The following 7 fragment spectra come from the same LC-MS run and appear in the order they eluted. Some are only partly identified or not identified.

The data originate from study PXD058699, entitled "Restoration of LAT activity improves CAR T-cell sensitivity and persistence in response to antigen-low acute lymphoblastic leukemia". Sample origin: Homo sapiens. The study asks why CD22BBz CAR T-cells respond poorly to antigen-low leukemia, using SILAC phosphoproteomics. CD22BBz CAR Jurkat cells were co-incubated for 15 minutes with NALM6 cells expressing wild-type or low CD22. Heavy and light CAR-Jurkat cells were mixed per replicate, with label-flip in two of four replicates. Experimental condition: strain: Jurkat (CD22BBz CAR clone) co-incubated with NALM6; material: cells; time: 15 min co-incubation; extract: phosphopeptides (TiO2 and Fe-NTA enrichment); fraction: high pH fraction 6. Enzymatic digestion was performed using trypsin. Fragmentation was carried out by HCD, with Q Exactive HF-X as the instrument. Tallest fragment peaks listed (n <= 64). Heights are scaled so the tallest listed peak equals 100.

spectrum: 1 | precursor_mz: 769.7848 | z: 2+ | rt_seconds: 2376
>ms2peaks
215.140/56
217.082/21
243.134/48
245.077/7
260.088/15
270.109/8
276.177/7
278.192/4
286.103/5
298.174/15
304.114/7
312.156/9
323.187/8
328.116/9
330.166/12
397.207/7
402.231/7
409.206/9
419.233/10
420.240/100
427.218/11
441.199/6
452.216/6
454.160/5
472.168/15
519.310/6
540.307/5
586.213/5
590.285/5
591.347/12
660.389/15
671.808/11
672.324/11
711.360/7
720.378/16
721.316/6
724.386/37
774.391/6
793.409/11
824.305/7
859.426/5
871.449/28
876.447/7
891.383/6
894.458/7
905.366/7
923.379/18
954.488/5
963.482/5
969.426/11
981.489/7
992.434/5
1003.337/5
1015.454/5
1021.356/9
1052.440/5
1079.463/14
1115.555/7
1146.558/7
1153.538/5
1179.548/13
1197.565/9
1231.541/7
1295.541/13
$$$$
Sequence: SGDET(ph)PGS(ph)EVPGDK(+4)
Chance of being right: 98%
Assigned peaks:
260.088  b3
270.109  internal PGD
323.187  y3
402.231  y4-H2O
420.240  y4
472.168  b5-H3PO4
519.310  y5
774.391  y8-H3PO4
871.449  y9-H3PO4
969.426  y9
1021.356  b10-H3PO4

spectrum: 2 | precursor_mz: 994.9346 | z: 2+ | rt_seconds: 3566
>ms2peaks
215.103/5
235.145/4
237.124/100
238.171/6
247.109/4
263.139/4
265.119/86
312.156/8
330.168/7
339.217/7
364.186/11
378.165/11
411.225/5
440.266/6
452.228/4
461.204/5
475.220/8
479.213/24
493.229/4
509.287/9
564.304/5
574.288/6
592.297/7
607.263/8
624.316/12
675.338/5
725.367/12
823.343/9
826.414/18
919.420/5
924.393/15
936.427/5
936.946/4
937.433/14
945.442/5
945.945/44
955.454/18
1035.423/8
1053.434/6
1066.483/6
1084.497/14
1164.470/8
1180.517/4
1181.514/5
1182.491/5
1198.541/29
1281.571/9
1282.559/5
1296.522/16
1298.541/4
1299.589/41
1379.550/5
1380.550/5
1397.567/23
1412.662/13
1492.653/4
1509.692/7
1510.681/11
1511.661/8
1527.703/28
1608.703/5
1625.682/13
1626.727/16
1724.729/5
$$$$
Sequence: TYVDLTNEETTDS(ph)TTSK(+4)
Chance of being right: 95%
Assigned peaks:
215.103  internal VD
235.145  internal YV-CO
237.124  a2
238.171  y2
247.109  b2-H2O
263.139  internal YV
265.119  b2
312.156  internal DLT-H2O
330.168  internal DLT
339.217  y3
364.186  b3
378.165  internal YVD
440.266  y4
461.204  b4-H2O
479.213  b4
509.287  y5-H3PO4
564.304  a5
574.288  b5-H2O
592.297  b5
607.263  y5
624.316  y6-H3PO4
675.338  b6-H2O
725.367  y7-H3PO4
823.343  y7
826.414  y8-H3PO4
919.420  b8-NH3
924.393  y8
936.427  b8
945.945  p-H3PO4(2+)
955.454  y9-H3PO4
1035.423  y9-H2O
1053.434  y9
1084.497  y10-H3PO4
1164.470  y10-H2O
1182.491  y10
1198.541  y11-H3PO4
1296.522  y11
1299.589  y12-H3PO4
1379.550  y12-H2O
1380.550  y12-NH3
1397.567  y12
1412.662  y13-H3PO4
1492.653  y13-H2O
1527.703  y14-H3PO4
1625.682  y14
1724.729  y15

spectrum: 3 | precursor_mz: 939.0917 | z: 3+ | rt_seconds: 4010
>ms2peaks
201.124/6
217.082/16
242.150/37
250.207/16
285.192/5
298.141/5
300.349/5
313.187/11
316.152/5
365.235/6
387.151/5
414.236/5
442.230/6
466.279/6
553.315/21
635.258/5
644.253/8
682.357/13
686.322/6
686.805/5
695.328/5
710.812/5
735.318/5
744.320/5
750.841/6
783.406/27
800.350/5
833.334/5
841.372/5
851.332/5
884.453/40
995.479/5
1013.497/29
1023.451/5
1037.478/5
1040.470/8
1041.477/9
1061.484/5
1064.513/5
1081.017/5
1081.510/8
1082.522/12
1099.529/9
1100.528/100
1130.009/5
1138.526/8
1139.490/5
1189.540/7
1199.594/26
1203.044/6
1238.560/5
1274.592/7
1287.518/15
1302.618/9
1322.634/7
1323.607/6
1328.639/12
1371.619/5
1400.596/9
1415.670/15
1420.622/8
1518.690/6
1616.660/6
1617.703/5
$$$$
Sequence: GLAAEDS(ph)GGDSK(+4)DLSEVSETTESTDVK(+4)
Chance of being right: 50%
Lower-ranked matches: GLAAEDSGGDS(ph)K(+4)DLSEVSETTESTDVK(+4) - 45%
Localization is not certain.
Assigned peaks under the best match:
201.124  internal LS
217.082  internal SE
242.150  b3
250.207  y2
285.192  a4
298.141  internal DLS-H2O
313.187  b4
316.152  internal DLS
365.235  y3
387.151  internal AAED
414.236  a5
442.230  b5
466.279  y4
553.315  y5
635.258  b13-H2O(2+)
644.253  b13(2+)
682.357  y6
695.328  b15-H3PO4(2+)
744.320  b15(2+)
783.406  y7
884.453  y8
995.479  y9-H2O
1013.497  y9
1081.017  y21-H3PO4(2+)
1081.510  y21-H3PO4(2+) 13C
1082.522  y10-H2O
1100.528  y10
1130.009  y21(2+)
1138.526  y22-H3PO4(2+)
1189.540  b13-H3PO4
1199.594  y11
1203.044  y23-H3PO4(2+)
1238.560  y24-H3PO4(2+)
1287.518  b13
1302.618  b14-H3PO4
1328.639  y12
1400.596  b14
1415.670  y13
1518.690  b16-H3PO4
1616.660  b16

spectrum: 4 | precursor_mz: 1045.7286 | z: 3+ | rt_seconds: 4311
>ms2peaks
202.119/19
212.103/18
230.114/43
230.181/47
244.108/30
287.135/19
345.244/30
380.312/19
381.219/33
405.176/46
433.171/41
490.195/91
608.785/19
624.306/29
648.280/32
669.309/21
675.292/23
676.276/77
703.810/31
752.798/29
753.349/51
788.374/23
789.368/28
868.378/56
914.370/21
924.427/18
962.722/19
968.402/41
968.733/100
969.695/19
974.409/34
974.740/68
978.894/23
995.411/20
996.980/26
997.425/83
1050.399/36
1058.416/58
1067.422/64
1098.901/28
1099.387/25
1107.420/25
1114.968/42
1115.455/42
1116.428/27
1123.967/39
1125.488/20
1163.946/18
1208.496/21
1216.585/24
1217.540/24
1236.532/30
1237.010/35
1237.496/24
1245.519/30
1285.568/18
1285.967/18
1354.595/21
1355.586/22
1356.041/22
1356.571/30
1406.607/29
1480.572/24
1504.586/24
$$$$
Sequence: QTGYGWIC(cam)QEC(cam)DS(ph)S(ph)SSK(+4)EDENEAER(+6)
Chance of being right: 30%
Lower-ranked matches: QTGYGWIC(cam)QEC(cam)DSS(ph)S(ph)SK(+4)EDENEAER(+6) - 25%; QTGYGWIC(cam)QEC(cam)DS(ph)SS(ph)SK(+4)EDENEAER(+6) - 20%
Localization is not certain.
Assigned peaks under the best match:
202.119  a2
212.103  b2-H2O
230.114  b2
287.135  b3
381.219  y3
433.171  b4-NH3
490.195  b5-NH3
608.785  y10(2+)
624.306  y5
675.292  b6-H2O
676.276  b6-NH3
753.349  y6
788.374  b7-H2O
789.368  b7-NH3
868.378  y7
997.425  y8
1216.585  y10
1480.572  b12-H2O

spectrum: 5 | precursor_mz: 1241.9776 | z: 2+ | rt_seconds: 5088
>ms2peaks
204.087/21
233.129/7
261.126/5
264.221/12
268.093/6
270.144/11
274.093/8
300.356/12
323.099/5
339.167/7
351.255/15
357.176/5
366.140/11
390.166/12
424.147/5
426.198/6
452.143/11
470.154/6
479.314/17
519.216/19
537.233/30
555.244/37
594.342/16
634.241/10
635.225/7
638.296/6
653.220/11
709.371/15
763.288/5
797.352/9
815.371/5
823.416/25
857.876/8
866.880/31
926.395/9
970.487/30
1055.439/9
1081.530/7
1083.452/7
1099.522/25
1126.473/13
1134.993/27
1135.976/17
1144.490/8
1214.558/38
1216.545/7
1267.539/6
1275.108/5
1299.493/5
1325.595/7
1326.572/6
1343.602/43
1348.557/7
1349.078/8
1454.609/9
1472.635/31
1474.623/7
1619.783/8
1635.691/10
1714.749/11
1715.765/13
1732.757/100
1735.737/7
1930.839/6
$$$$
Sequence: LS(ph)SSS(ph)EPYEEDEFNDDQSIK(+4)
Chance of being right: 30%
Lower-ranked matches: LSS(ph)SS(ph)EPYEEDEFNDDQSIK(+4) - 30%; LSSS(ph)S(ph)EPYEEDEFNDDQSIK(+4) - 25%; LS(ph)SS(ph)SEPYEEDEFNDDQSIK(+4) - 5%
Localization is not certain.
Assigned peaks under the best match:
233.129  internal PY-CO
261.126  internal PY
264.221  y2
270.144  b3-H3PO4
351.255  y3
357.176  b4-H3PO4
390.166  internal EPY
479.314  y4
594.342  y5
634.241  internal PYEED
653.220  b6-H3PO4
709.371  y6
823.416  y7
857.876  y14-H2O(2+)
866.880  y14(2+)
970.487  y8
1081.530  y9-H2O
1099.522  y9
1214.558  y10
1325.595  y11-H2O
1326.572  y11-NH3
1343.602  y11
1454.609  y12-H2O
1472.635  y12
1635.691  y13
1714.749  y14-H2O
1715.765  y14-H2O 13C
1732.757  y14
1930.839  y16-H3PO4

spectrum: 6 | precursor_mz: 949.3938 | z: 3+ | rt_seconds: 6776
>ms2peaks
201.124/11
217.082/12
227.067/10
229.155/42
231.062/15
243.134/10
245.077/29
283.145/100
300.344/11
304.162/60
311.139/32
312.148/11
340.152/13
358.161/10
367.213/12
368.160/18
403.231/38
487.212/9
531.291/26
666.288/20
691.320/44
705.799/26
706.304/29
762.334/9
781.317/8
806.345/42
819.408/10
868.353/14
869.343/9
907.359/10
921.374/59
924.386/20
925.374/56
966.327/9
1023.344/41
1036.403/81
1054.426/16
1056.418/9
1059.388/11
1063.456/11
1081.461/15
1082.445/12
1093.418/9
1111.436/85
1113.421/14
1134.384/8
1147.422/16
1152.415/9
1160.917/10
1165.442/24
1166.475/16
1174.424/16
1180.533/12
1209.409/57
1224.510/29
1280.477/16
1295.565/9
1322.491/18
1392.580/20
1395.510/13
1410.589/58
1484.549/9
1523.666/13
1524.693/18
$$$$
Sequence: no peptide assigned

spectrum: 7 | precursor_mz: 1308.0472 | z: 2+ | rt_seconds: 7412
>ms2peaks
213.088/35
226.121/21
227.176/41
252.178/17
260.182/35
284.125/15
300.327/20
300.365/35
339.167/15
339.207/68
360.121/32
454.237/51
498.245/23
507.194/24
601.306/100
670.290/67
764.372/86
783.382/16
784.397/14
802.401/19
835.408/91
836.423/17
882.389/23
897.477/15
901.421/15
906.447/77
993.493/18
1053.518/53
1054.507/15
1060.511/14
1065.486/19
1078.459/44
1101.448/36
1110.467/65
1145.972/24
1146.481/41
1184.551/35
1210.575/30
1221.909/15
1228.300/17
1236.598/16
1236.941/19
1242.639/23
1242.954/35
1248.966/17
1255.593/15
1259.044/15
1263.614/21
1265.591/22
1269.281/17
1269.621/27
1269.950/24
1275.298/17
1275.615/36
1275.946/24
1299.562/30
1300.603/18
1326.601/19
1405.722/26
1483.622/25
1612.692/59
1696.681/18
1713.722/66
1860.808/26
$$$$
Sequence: LLAPDM(ox)FTES(ph)DDMFAAYFDSAR(+6)
Chance of being right: 98%
Assigned peaks:
213.088  internal PD
227.176  b2
252.178  y2
284.125  internal APD
339.207  y3
360.121  internal PDM(ox)
454.237  y4
507.194  internal PDM(ox)F
601.306  y5
764.372  y6
835.408  y7
906.447  y8
1053.518  y9
1110.467  y19-H3PO4(2+)
1145.972  y20-H3PO4(2+)
1146.481  y20-H3PO4(2+) 13C
1184.551  y10
1483.622  y13-H3PO4
1612.692  y14-H3PO4
1713.722  y15-H3PO4
1860.808  y16-H3PO4